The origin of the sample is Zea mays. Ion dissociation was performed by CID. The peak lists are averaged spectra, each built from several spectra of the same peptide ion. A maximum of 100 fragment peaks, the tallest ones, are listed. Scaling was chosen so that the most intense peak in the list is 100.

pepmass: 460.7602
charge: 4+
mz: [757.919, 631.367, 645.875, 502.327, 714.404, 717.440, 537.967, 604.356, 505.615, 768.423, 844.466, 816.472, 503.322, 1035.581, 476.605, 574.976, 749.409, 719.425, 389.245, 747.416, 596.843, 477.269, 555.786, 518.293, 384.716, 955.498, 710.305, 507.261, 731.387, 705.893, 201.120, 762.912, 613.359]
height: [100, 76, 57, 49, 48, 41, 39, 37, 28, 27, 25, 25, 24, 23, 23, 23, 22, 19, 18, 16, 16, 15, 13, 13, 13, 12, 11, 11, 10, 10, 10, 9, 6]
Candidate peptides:
1. VEPSHVRPGIHELLTR	99%
Theoretical neutral mass: 1839.0115 Da
Bonds covered: 9 of 15
Matched peaks:
- 389.245: y3+
- 502.327: y4+
- 631.367: y5+
- 768.423: y6+
- 384.716: y6++
- 1035.581: y9+
- 518.293: y9++
- 645.875: y11++
- 714.404: y12++
- 476.605: y12+++
- 757.919: y13++
- 505.615: y13+++
- 537.967: y14+++
- 613.359: y5-H2O+
- 705.893: y12-NH3++
- 749.409: y13-NH3++
- 201.120: a2+
- 503.322: y4+ iso1